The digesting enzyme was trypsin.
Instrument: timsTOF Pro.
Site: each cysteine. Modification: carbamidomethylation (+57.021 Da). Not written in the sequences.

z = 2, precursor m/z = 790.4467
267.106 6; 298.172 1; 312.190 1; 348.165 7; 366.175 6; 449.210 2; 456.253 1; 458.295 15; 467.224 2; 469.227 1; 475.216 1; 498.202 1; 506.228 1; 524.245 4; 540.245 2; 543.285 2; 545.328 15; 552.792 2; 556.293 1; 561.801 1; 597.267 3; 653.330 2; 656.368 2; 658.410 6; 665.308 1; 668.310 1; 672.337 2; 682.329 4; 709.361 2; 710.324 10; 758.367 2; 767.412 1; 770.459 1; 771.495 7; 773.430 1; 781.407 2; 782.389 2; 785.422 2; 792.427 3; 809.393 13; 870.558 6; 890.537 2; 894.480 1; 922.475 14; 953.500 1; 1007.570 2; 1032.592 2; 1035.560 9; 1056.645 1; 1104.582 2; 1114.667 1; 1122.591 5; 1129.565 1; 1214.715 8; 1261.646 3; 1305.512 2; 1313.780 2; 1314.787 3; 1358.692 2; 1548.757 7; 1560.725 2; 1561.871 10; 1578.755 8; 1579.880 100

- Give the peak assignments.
  458.295	y4
545.328	y5
658.410	y6
771.495	y7
870.558	y8
1056.645	y9
1214.715	y11
1313.780	y12
267.106	b2
366.175	b3
467.224	b4
524.245	b5
710.324	b6
809.393	b7
922.475	b8
1035.560	b9
1122.591	b10
561.801	b10 2+
348.165	b3-H2O
449.210	b4-H2O
1104.582	b10-H2O
552.792	b10-H2O 2+
682.329	a6
894.480	a8
1007.570	a9
1579.880	precursor
312.190	internal-PLT

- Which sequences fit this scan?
  HEVTGWVLISPLTK, probability 99%